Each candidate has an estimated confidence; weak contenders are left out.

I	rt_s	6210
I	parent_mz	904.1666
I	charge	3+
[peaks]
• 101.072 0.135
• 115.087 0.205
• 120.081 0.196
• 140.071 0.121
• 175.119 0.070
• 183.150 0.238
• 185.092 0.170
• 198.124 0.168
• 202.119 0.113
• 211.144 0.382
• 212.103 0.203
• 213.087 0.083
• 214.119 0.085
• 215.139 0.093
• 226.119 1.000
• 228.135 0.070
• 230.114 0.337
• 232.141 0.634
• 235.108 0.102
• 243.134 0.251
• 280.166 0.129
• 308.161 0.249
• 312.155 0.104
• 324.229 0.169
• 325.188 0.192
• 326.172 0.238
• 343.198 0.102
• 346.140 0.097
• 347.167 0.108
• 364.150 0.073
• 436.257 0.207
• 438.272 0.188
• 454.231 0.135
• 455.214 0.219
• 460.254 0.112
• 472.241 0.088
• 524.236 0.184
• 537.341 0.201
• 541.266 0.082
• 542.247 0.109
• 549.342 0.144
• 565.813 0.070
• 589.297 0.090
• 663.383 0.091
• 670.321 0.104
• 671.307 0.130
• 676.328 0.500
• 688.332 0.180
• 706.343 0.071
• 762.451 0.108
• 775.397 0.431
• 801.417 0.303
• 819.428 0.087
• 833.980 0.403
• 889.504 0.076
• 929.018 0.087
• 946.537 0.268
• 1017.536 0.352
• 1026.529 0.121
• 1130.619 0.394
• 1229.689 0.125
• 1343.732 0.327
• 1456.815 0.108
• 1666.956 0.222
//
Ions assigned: y1 175.119, y2 232.141, y3 347.167, y4 460.254, y5 589.297, y6 676.328, y7 775.397, y8 1017.536, y9 1130.619, y9^2 565.813, y10 1229.689, y11 1343.732, y12 1456.815, y14 1666.956, y14^2 833.980, y16^2 946.537, b2 230.114, b3 343.198, b4 472.241, b6 706.343, b7 819.428, y15-NH3^2 889.504, b2-H2O 212.103, b2-NH3 213.087, b3-H2O 325.188, b3-NH3 326.172, b4-H2O 454.231, b4-NH3 455.214, b5-H2O 541.266, b5-NH3 542.247, b6-H2O 688.332, b7-H2O 801.417, b9-H2O 1026.529, a1 101.072, a2 202.119, internal IP-CO 183.150, internal PQ-CO 198.124, internal IP 211.144, internal NV 214.119, internal TL 215.139, internal PQ 226.119, internal IN 228.135, internal SF 235.108, internal LE 243.134, internal PLI 324.229, internal ESF-H2O 346.140, internal ESF 364.150, internal IPQP 436.257, internal PLIN 438.272, internal PLINV 537.341, internal PQPLI 549.342, internal PQPLIN 663.383, imm. F 120.081
Best candidate: QTLESFIPQPLINVIK(gg)VSELDGR
Estimated probability: 0.99
PTMs: a diglycine remnant of ubiquitin on K16
Elemental formula: C121H200N32O38
Mass error: +2.9 ppm
Share of listed intensity explained: 87%
Bonds covered: 18 of 22
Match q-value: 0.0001
Source protein: tRNA (cytosine(34)-C(5))-methyltransferase, mitochondrial (NSUN3, Q9H649)
Position in protein: 173-195
Organism: Homo sapiens
Precursor neutral mass: 2709.478 Da
Residues whose order the peaks leave open: Q1-T2, S5-F6, P8-Q9, P10-L11

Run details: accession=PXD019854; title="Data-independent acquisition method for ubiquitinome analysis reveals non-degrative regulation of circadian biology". The sample material stems from Homo sapiens. The sample: strain: U2OS; material: cells; treatment: MG132 (proteasome inhibitor); dose: 10 µM; time: 4 h; medium: DMEM with 10% fetal bovine serum; extract: diGly (K-ε-GG) antibody enrichment; fraction: pool P1. Protease: trypsin. The instrument in this experiment was Q Exactive; ions were fragmented by HCD.